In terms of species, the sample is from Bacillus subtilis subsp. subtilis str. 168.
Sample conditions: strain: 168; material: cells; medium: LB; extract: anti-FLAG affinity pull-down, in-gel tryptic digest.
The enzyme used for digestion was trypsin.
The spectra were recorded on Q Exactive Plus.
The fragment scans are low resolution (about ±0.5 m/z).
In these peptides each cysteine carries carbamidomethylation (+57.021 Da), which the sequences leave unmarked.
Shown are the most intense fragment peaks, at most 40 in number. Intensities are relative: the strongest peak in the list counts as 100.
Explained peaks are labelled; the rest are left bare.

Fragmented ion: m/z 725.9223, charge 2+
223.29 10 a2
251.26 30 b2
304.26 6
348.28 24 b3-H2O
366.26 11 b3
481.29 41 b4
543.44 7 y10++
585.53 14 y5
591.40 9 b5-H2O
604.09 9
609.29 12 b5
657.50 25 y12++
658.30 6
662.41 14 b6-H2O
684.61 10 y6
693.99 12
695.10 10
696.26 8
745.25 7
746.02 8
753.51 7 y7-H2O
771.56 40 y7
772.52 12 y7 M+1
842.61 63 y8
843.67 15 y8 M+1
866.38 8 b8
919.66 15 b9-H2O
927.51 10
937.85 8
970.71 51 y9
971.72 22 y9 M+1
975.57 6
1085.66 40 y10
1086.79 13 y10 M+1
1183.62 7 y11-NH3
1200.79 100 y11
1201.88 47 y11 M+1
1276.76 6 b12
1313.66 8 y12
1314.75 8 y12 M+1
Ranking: {"HLDDKASVALLLR": "99%"}
Modified residues: none | Share of listed intensity explained: 88% | Backbone bonds with an ion: 9 of 12 | Protein's organism: Bacillus subtilis | Observed mass: 1449.830 Da | Order not fixed by the main ion series: A9-L12